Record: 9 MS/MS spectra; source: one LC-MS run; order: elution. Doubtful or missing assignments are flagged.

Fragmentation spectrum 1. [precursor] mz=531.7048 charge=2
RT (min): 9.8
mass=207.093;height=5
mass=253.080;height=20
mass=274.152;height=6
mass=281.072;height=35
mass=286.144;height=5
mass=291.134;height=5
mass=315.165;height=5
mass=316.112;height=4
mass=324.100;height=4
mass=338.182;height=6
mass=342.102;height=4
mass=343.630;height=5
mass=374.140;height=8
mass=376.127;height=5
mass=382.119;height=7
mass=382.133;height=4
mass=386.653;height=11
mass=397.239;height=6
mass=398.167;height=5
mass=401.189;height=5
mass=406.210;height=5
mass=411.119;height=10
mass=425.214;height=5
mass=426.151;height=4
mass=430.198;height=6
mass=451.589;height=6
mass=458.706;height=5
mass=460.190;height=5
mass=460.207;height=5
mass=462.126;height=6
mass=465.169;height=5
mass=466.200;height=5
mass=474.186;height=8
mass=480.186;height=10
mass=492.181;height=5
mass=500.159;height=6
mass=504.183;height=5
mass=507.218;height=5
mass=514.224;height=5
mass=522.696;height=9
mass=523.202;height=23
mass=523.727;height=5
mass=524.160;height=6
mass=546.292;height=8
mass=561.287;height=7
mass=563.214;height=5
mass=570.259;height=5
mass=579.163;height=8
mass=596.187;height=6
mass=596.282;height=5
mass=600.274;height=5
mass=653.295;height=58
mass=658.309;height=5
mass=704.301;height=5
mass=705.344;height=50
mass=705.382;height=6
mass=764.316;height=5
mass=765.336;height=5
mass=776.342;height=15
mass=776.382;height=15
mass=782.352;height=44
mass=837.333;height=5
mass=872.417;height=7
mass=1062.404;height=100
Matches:
  C[Pyro-carbamidomethyl]HEGGNSYR - 90%
Modifications: cyclised carbamidomethylation on C1
Theoretical neutral mass: 1061.3985 Da
Precursor mass error: -3.2 ppm
Intensity explained: 33%
Residues the ladder does not order: Y8-R9
Explained peaks: 253.08 -> a2; 281.07 -> b2; 338.18 -> y2; 382.12 -> a3; 425.21 -> y3; 460.21 -> y8++; 522.70 -> p-H2O++; 523.20 -> p-NH3++; 524.16 -> b5; 596.28 -> y5; 653.30 -> y6; 782.35 -> y7

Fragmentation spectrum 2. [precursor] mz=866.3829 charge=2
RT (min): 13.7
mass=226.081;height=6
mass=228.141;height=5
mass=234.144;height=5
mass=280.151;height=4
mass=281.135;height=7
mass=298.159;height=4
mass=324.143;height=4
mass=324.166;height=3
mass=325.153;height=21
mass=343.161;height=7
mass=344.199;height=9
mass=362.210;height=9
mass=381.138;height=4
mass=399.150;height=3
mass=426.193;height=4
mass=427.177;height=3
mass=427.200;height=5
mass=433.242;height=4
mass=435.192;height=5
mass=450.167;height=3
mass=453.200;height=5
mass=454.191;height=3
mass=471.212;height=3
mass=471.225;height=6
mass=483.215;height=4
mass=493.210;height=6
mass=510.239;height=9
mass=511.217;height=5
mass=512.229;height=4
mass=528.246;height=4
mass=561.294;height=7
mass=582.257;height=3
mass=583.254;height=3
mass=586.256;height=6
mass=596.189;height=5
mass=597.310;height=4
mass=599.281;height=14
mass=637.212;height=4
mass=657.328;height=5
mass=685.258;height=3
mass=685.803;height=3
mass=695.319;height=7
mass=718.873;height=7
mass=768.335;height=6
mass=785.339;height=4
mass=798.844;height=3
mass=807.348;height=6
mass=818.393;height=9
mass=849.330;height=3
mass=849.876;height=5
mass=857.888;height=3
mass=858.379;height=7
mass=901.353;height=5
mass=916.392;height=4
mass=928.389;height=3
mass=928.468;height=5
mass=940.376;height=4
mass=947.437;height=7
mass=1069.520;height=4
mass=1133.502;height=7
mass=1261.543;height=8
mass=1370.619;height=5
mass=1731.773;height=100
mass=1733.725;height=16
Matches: unknown

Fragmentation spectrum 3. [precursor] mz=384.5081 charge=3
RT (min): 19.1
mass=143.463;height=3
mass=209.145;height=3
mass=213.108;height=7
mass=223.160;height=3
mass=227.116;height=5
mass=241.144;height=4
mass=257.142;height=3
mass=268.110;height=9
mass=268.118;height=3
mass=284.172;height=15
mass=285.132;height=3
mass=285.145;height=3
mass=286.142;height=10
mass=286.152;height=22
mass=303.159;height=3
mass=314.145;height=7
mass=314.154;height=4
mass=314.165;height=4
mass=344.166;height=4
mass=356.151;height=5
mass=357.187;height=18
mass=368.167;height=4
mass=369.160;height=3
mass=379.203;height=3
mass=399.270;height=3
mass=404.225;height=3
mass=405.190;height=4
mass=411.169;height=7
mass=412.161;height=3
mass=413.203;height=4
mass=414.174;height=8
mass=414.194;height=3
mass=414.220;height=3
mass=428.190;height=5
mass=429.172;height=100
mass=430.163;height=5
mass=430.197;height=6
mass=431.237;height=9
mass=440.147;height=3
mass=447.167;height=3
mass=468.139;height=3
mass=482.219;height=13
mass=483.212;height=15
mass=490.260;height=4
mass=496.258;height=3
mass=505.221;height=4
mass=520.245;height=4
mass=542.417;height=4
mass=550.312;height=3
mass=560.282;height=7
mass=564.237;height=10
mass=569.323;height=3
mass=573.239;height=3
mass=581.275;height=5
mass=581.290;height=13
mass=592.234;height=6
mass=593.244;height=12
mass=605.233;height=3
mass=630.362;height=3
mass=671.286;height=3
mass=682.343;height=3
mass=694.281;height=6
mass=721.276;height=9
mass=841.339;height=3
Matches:
  [Formyl]-REDYEFHK - 80%
Explained peaks: 284.17 -> y2; 285.13 -> int. FH; 286.15 -> a2; 314.15 -> b2; 414.17 -> int. EFH; 429.17 -> b3; 431.24 -> y3; 560.28 -> y4; 564.24 -> a4; 592.23 -> b4; 721.28 -> b5

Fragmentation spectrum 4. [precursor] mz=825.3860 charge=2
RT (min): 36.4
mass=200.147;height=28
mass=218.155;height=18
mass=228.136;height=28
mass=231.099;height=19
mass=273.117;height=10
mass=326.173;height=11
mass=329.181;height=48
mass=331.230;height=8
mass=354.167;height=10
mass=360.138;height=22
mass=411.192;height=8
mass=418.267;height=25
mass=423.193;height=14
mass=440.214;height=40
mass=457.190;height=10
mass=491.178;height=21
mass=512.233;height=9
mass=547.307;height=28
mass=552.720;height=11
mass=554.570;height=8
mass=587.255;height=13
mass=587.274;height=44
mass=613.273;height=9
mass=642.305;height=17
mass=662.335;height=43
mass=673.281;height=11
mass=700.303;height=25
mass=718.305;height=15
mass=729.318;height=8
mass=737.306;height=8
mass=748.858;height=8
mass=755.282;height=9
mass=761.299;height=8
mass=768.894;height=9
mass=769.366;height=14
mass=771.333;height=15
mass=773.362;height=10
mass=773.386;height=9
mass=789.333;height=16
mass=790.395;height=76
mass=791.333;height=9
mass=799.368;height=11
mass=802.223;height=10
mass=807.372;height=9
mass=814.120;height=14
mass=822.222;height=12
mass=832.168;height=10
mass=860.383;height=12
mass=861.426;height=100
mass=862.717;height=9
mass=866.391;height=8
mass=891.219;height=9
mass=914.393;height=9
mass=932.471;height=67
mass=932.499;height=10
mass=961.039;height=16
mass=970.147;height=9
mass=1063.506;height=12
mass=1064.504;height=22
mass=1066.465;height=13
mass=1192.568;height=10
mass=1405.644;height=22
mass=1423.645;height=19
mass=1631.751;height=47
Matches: unknown

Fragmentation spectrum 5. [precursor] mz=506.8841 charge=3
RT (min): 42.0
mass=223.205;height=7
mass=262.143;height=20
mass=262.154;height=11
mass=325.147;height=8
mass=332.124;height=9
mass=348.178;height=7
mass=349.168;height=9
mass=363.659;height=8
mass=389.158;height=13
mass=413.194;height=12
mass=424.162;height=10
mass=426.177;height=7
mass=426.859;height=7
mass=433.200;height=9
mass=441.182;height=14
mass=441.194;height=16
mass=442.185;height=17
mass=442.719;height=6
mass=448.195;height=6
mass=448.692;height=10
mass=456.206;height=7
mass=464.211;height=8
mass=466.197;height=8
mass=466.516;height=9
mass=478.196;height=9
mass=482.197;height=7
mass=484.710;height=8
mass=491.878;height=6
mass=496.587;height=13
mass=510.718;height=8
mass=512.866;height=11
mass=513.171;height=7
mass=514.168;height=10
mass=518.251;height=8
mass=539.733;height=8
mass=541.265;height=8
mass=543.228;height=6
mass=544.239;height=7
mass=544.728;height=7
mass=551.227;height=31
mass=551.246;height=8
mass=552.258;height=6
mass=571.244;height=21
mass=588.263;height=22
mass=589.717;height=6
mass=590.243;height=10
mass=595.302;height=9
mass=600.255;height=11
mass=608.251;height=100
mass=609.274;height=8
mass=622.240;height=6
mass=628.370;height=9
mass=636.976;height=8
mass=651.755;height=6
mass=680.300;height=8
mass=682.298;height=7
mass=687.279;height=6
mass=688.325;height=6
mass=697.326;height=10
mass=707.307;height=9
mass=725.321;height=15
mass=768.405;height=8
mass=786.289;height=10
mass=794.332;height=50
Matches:
  [Formyl]-QFHFHWGSSDDK - 85%
Modifications: formylation on the N-terminus
Theoretical neutral mass: 1517.6324 Da
Precursor mass error: -1.3 ppm
Intensity explained: 45%
Residues the ladder does not order: Q1-H3, S8-D10, D11-K12
Explained peaks: 262.14 -> y2; 389.16 -> y7-NH3++; 413.19 -> a3; 424.16 -> b3-NH3; 441.18 -> b3; 456.21 -> b6++; 466.20 -> y8++; 484.71 -> b7++; 539.73 -> y9++; 551.23 -> y5; 588.26 -> b4; 590.24 -> y6-H2O; 608.25 -> y6; 707.31 -> b5-H2O; 725.32 -> b5; 794.33 -> y7

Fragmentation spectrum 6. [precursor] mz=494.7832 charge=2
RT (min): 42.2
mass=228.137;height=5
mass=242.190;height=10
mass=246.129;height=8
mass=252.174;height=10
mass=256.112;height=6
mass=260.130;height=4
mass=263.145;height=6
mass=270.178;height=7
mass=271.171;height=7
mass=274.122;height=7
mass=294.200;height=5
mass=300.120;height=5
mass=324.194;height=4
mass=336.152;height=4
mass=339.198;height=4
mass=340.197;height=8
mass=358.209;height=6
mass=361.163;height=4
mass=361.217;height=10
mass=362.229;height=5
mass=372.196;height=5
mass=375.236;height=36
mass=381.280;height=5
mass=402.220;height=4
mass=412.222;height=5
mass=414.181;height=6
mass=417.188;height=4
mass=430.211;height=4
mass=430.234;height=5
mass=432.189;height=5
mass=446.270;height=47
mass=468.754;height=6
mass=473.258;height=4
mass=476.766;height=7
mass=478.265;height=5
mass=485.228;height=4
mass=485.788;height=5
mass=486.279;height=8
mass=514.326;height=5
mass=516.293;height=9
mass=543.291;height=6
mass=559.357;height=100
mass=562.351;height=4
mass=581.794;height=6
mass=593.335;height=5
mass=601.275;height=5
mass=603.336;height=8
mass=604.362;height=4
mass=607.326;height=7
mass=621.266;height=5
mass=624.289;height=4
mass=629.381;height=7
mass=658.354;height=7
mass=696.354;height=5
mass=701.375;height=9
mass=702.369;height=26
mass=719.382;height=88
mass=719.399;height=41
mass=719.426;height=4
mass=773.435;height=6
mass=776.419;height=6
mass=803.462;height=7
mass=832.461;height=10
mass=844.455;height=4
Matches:
  K[Formyl]LC[Carbamidomethyl]LASLR - 75%
  [Formyl]-KLC[Carbamidomethyl]LASLR - 15%
Explained peaks for the first candidate: 242.19 -> a2; 252.17 -> b2-H2O; 263.15 -> b4-H2O++; 270.18 -> b2; 271.17 -> y2-NH3; 274.12 -> int. LC[Carbamidomethyl]; 358.21 -> y3-NH3; 375.24 -> y3; 402.22 -> a3; 430.21 -> b3; 432.19 -> int. C[Carbamidomethyl]LAS; 446.27 -> y4; 485.79 -> p-H2O++; 486.28 -> p-NH3++; 543.29 -> b4; 559.36 -> y5; 701.38 -> b6; 702.37 -> y6-NH3; 719.38 -> y6; 832.46 -> y7

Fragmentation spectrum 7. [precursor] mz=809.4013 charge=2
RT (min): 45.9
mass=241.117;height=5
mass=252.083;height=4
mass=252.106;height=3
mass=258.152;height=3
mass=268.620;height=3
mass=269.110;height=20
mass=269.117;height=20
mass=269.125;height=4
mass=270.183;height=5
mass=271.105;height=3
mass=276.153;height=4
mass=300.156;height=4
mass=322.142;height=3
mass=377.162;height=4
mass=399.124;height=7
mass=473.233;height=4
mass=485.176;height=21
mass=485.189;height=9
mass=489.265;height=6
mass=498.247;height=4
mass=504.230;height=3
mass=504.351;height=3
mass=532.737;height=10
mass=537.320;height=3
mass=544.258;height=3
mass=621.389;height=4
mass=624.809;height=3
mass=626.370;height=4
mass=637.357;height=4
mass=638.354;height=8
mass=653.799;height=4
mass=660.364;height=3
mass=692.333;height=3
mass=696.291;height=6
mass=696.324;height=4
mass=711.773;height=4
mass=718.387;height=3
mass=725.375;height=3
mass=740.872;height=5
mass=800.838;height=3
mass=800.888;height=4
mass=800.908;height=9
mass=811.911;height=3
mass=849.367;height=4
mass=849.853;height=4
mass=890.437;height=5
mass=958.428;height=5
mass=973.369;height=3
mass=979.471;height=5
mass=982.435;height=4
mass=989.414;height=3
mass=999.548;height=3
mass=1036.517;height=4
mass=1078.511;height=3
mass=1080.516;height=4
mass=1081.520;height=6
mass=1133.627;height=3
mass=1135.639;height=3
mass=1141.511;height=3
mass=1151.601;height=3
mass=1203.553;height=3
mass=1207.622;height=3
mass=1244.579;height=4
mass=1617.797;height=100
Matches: not identified

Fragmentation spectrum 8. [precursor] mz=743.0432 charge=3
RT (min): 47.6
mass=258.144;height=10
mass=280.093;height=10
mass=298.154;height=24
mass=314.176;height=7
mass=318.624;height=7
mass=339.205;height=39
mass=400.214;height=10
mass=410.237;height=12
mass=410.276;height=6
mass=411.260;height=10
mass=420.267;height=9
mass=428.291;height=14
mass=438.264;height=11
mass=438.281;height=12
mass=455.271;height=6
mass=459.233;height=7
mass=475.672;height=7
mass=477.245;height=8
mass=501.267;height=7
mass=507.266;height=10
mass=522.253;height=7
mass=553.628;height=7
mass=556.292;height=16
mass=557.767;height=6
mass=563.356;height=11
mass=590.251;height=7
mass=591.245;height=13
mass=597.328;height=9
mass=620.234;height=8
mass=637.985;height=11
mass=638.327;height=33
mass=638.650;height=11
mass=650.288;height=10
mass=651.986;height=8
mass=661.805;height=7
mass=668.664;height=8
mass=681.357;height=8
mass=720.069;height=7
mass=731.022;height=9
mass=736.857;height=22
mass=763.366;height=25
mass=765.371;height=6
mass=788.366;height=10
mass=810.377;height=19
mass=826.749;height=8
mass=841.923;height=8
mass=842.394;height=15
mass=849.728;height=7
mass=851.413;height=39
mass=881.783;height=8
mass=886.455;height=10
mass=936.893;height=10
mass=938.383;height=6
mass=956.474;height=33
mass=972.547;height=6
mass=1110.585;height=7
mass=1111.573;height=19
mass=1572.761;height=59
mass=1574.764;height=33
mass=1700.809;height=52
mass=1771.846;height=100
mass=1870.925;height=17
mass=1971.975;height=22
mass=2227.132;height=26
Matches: unidentified

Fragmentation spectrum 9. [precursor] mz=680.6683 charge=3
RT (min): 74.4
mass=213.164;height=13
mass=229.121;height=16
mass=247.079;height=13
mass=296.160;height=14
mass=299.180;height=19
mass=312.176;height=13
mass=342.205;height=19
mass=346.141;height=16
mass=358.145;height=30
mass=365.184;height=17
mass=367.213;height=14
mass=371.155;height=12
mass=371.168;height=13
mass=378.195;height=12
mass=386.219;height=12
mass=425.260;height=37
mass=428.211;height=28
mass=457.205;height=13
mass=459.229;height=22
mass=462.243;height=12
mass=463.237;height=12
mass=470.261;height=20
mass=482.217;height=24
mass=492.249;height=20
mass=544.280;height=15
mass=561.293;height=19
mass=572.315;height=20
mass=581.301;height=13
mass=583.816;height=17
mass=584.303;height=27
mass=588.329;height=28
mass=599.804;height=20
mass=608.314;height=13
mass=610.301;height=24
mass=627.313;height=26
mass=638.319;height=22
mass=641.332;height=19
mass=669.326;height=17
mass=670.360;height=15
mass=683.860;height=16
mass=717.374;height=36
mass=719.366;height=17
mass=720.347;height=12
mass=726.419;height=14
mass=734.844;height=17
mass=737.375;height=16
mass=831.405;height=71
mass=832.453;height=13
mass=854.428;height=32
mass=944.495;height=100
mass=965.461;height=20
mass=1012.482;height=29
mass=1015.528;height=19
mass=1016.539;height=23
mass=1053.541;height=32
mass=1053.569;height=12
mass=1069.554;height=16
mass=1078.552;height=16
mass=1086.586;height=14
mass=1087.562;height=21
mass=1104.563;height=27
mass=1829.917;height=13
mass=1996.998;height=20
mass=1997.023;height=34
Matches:
  DMVILPEMVGSMVGVYN[Deamidated]GK - 85%
Modifications: deamidation on N17
Theoretical neutral mass: 2038.9778 Da
Precursor mass error: +2.6 ppm
Intensity explained: 15%
Residues the ladder does not order: D1-M2, P6-V9, G10-M12, Y16-K19
Explained peaks: 247.08 -> b2; 346.14 -> b3; 459.23 -> b4; 482.22 -> y4; 572.32 -> b5; 581.30 -> y5; 638.32 -> y6; 720.35 -> y7-NH3; 734.84 -> y14++; 737.38 -> y7; 1012.48 -> y10

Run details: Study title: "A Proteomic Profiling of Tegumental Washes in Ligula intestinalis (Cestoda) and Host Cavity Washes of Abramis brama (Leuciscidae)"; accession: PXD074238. Experimental condition: extract: PBS wash with protease inhibitors. The sample was digested using trypsin. The experiment used timsTOF Pro as its mass spectrometer.